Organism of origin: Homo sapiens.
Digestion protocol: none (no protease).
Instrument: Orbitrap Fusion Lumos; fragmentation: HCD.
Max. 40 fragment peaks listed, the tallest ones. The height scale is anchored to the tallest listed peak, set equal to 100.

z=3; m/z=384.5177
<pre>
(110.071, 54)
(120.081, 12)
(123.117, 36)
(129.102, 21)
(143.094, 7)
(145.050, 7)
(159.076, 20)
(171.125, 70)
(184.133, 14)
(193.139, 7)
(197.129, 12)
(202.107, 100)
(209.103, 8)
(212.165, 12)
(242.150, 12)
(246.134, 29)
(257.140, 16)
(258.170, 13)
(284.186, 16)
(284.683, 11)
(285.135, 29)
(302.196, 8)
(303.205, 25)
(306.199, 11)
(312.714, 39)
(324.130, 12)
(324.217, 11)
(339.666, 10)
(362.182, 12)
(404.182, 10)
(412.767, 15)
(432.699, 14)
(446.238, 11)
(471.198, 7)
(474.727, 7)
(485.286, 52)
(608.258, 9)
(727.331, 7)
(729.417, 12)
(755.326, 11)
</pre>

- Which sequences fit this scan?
  1) DAHFHFHQI (near certain)

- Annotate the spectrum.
  imm. H at 110.071 | imm. F at 120.081 | a2 at 159.076 | y2-H2O at 242.150 | b3 at 324.130 | b4 at 471.198 | y7-NH3++ at 474.727 | b5 at 608.258 | a6 at 727.331 | b6 at 755.326

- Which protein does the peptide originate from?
  WD repeat-containing protein 81 (WDR81, Q562E7), residues 1631 to 1639.

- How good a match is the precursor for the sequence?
  Theory gives m/z 384.5176; the error is then +0.4 ppm.

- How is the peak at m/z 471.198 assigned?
  The signal at m/z 471.198 is annotated b4: the first 4 residues (DAHF), charge 1+.

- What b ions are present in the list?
  b3, b4, b5 and b6.